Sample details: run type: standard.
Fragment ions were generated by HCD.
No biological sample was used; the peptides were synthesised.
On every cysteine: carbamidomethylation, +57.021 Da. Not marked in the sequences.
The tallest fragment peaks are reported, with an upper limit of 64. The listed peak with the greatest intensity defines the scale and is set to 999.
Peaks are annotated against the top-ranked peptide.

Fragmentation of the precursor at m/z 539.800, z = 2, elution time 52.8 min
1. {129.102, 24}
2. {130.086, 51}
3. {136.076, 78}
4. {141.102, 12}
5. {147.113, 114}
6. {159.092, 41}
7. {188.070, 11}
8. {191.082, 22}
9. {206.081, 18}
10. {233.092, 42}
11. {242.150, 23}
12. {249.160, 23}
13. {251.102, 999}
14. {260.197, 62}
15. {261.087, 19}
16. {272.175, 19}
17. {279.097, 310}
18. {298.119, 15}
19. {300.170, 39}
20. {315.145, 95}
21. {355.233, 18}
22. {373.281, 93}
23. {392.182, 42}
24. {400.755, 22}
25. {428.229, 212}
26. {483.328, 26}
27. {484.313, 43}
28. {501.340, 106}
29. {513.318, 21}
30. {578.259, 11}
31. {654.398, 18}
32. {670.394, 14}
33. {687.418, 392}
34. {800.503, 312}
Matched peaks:
- y1, 147.113
- y2, 260.197
- y3, 373.281
- y4, 501.340
- y5, 687.418
- y6, 800.503
- y6++, 400.755
- b2, 279.097
- b3, 392.182
- b4, 578.259
- y1-H2O, 129.102
- y1-NH3, 130.086
- y4-H2O, 483.328
- y4-NH3, 484.313
- y5-NH3, 670.394
- b2-H2O, 261.087
- a2, 251.102
- internal-QL, 242.150
- internal-LW-CO, 272.175
- internal-LW, 300.170
- internal-WQ, 315.145
- internal-QLI, 355.233
- internal-LWQ, 428.229
- imm Y, 136.076
- imm W, 159.092
Putative peptide: DYLWQLIK - 99%
Share of listed intensity explained: 95% | Bond coverage: 6 of 7 | Precursor neutral mass: 1077.585 Da | Order not shown by the fragments: D1-Y2